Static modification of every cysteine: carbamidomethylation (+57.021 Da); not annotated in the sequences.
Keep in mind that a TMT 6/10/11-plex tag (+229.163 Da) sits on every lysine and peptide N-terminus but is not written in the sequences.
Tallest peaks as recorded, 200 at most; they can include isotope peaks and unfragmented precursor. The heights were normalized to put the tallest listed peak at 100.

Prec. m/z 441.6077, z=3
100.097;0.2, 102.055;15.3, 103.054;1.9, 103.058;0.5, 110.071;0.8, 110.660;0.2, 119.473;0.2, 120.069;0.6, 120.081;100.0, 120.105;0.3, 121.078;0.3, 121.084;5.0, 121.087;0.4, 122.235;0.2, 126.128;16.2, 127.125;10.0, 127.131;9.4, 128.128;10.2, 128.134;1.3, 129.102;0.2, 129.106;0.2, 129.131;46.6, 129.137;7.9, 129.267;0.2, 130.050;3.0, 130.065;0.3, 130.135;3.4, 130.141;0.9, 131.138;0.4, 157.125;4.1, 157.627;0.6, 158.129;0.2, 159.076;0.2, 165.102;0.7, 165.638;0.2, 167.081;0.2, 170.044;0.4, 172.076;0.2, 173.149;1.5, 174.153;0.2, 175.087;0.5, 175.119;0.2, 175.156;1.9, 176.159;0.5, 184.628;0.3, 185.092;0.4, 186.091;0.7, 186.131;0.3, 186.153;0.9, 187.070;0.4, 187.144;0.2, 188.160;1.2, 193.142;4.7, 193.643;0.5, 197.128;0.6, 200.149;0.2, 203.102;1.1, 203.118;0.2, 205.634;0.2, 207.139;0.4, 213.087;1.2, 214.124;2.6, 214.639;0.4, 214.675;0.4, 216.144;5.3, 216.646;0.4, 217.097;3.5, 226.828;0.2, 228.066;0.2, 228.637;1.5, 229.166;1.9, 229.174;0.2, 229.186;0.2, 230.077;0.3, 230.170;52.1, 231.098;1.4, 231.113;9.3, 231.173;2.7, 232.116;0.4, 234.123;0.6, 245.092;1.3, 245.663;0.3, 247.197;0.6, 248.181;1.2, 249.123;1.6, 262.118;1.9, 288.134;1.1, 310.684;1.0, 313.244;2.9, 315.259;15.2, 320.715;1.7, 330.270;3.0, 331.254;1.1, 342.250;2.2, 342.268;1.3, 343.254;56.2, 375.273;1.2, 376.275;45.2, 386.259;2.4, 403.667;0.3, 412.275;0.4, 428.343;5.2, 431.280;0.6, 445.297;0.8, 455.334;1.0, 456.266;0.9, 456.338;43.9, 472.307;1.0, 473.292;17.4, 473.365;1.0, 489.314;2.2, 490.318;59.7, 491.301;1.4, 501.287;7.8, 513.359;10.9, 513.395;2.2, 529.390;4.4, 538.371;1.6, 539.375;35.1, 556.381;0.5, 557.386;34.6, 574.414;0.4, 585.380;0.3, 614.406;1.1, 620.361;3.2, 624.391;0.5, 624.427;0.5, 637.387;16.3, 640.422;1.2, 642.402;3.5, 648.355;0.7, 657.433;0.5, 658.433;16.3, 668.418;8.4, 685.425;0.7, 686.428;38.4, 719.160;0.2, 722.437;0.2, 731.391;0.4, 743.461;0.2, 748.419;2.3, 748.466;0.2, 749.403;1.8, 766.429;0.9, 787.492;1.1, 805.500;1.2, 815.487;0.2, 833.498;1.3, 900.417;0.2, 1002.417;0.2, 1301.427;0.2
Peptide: LLTEFNK
Confidence: 99%
Formula: C56[13C]8H105N11[15N]2O16 | Precursor mass error: +0.1 ppm | Bond coverage: 6 of 6 | Measured neutral mass: 1321.801 Da
Explained peaks: imm(F) 120.081, y2 490.318, b1 343.254, whole tag 230.170, reporter ion 129.131, y1 376.275, b2 456.338, b4 686.428, b3-H2O 539.375, b3 557.386, y2-NH3 473.292, y3 637.387, a4 658.433, reporter ion 126.128, imm(E) 102.055, a1 315.259, reporter ion 128.128, reporter ion 127.125, reporter ion 127.131, b4-H2O 668.418, reporter ion 129.137, a2 428.343, imm(F) iso1 121.084, a3 529.390, reporter ion 130.135, y3-NH3 620.361, whole tag iso1 231.173, y4-H2O 748.419, internal FN 262.118, y4-NH3 749.403, internal TE 231.098, b5 833.498, reporter ion 128.134, internal TE-H2O 213.087, a5 805.500, internal TE-CO 203.102, y2-H2O 472.307, y3-NH3++ 310.684, y4 766.429, reporter ion 130.141, internal FN-CO 234.123, imm(E) iso1 103.058, reporter ion 131.138, y2++ 245.663, b5-H2O 815.487

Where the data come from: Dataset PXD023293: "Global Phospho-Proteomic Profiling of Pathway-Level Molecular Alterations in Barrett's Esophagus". Source organism: Homo sapiens. Experimental condition: material: esophageal biopsy; multiplexed: Barrett's esophagus, paired adjacent normal and non-Barrett's control biopsies. Proteins were cut into peptides with trypsin. Spectrometer: Q Exactive HF-X. These are deconvoluted peaks, so an ion of higher charge, the precursor included, can appear at its 1+ m/z.